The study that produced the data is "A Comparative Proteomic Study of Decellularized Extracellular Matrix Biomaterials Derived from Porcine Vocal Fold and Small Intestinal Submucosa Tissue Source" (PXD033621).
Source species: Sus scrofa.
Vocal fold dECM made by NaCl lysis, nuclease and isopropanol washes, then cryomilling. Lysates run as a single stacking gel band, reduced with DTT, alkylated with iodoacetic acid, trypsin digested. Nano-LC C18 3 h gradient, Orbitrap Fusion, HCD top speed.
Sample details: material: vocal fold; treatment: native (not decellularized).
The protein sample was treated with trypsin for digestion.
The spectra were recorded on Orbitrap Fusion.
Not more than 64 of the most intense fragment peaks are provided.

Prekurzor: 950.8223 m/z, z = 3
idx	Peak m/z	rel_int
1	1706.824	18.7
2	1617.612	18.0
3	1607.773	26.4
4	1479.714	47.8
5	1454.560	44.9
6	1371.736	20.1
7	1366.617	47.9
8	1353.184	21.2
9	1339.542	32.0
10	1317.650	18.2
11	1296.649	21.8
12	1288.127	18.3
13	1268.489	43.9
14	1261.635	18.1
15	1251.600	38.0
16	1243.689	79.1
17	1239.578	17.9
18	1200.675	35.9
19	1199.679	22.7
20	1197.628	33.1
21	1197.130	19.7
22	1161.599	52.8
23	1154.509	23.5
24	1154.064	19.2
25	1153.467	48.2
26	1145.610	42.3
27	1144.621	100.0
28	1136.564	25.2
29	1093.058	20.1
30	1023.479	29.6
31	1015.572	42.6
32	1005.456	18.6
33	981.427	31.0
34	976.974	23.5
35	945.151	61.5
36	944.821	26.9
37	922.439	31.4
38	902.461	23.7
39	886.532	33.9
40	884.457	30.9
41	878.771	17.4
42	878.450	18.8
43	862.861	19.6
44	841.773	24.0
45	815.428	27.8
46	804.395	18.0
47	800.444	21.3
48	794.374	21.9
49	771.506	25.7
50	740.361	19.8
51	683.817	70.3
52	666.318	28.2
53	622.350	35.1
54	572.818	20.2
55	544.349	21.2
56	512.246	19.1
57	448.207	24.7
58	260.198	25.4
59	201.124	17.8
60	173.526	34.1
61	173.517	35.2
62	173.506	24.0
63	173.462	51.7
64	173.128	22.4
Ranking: {"SLQEAHQQTLDDLQVEEDKVNGLIK": 0.99}
Chemical formula: C121H200N34O45
Calculated mass: 2849.4407 Da
Backbone bonds with an ion: 20 of 24
Observed mass: 2849.445 Da
Peak annotations: 173.128 is a2 | 201.124 is b2 | 260.198 is y2 | 512.246 is b9^2 | 544.349 is y5 | 572.818 is y10^2 | 622.350 is y11^2 | 666.318 is b6 | 683.817 is b12^2 | 740.361 is b13^2 | 771.506 is y7 | 794.374 is b7 | 800.444 is y14^2 | 804.395 is b14^2 | 886.532 is y8 | 922.439 is b8 | 944.821 is prec-H2O^3 | 945.151 is prec-NH3^3 | 1005.456 is b9-H2O | 1015.572 is y9 | 1023.479 is b9 | 1093.058 is y19^2 | 1136.564 is b10 | 1144.621 is y10 | 1154.064 is b20^2 | 1161.599 is y20^2 | 1197.130 is y21^2 | 1197.628 is y21^2 13C | 1239.578 is b22^2 | 1243.689 is y11 | 1251.600 is b11 | 1261.635 is y22^2 | 1366.617 is b12 | 1371.736 is y12 | 1479.714 is b13 | 1607.773 is b14 | 1706.824 is b15
Looks chimeric with: LGIYDADGDGDFDVDDAK [z=2] - 1153.467 is y11 | 1268.489 is y12 | 1454.560 is y14 | 1617.612 is y15